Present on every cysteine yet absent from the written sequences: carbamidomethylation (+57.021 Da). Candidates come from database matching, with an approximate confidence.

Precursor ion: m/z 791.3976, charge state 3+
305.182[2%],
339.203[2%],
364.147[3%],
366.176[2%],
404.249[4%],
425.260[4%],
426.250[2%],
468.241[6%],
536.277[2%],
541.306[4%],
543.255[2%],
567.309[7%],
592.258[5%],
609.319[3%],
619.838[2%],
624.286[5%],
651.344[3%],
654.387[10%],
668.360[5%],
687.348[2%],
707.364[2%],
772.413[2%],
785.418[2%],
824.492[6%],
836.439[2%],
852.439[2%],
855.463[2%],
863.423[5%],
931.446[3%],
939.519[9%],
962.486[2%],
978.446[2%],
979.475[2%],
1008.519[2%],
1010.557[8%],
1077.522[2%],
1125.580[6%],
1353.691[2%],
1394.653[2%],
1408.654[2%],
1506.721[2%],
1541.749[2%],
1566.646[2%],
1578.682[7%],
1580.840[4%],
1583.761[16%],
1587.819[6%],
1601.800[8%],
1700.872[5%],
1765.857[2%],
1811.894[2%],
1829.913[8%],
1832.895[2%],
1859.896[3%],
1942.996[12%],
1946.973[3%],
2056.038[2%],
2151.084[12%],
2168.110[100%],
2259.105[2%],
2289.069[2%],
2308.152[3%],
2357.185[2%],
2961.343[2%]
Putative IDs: {"GM[Oxidation]PQIEVTFDIDADGILHVSAK": "99%"}
Modified residues: oxidation on M2
Formula: C104H166N26O35S
Mass error: -0.8 ppm
Matched intensity: 66%
Bond coverage: 15 of 21
Protein: Chaperone protein DnaK (dnaK, P0A6Z0)
Residues: 468-489
Protein's organism: Escherichia coli
Precursor neutral mass: 2371.171 Da
Order not shown by the fragments: G1-M2, P3-Q4, T8-F9, G15-I16, S20-K22
Peak annotations: y3 (305.182); internal PQI (339.203); internal TFD (364.147); b4-CH4SO (366.176); y4 (404.249); internal PQIE (468.241); y5 (541.306); b5 (543.255); internal PQIEV (567.309); y12^2+ (619.838); y6 (654.387); internal PQIEVT (668.360); b7-CH4SO (707.364); y8 (824.492); y9 (939.519); y10 (1010.557); y11 (1125.580); y13 (1353.691); y15 (1601.800); y16 (1700.872); y17-H2O (1811.894); y17 (1829.913); y18 (1942.996); y20-NH3 (2151.084); y20 (2168.110)

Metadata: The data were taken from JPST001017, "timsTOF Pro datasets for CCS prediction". The sample analysed here came from Escherichia coli. The sample: run type: fraction series; extract: tryptic digest, SCX StageTip fractionation; fraction: SCX fraction 1. Proteolytic enzyme: trypsin. Data were collected on timsTOF Pro.